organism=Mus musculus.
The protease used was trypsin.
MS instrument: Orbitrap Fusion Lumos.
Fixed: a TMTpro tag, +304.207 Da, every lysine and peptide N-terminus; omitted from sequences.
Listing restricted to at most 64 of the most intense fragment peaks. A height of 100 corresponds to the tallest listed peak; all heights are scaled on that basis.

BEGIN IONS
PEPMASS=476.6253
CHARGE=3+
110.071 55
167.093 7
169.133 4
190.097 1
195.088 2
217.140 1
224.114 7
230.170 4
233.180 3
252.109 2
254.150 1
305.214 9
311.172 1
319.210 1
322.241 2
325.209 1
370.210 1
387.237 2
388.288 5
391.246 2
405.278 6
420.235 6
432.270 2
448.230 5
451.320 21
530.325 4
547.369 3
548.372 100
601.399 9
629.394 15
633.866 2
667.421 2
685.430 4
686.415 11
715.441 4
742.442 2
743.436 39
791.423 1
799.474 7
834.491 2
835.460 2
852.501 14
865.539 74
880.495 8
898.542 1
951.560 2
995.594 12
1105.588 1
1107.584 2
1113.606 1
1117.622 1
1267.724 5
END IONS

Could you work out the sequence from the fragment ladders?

With a charge of 3+, the precursor at m/z 476.6253 amounts to 1426.854 Da as a neutral molecule.

Reading from the C-terminal end, the y series starts at water plus a proton (19.018):
y1 451.320: +432.302 = K(+304.21)
y2 548.372: +97.052 = P
y3 685.430: +137.058 = H
y(n) 799.474: +114.044 = perhaps N, or G + G
y(n) 898.542: +99.068 = V
y(n) 995.594: +97.052 = P
Delta (MH+ - last y): 432.27 = Q with the terminal +304.21

We read the b series from the N-terminus, starting from a proton (1.007):
b2 530.325: +529.318 = a gap that fits P + Q, after taking off the terminal +304.21 (order open)
b3 629.394: +99.069 = V
b4 686.415: +57.021 = G
b5 743.436: +57.021 = G
b6 880.495: +137.059 = H
Beyond the last b ion, up to the whole peptide (MH+, less water): 529.36 = a gap that fits K(+304.21) + P (order open)

So the match is QPVGGHPK, and its mass works out to 1426.854 Da.

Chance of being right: 99%
Ion assignments: 451.320: y(1), 548.372: y(2), 685.430: y(3), 799.474: y(5), 898.542: y(6), 995.594: y(7), 530.325: b(2), 629.394: b(3), 686.415: b(4), 743.436: b(5), 880.495: b(6), 667.421: y(3)-H2O, 405.278: a(1), 601.399: a(3), 715.441: a(5), 852.501: a(6), 167.093: int. GH-CO, 195.088: int. GH, 252.109: int. GGH, 254.150: int. PVG, 311.172: int. PVGG, 448.230: int. PVGGH, 110.071: imm(H), 305.214: intact tag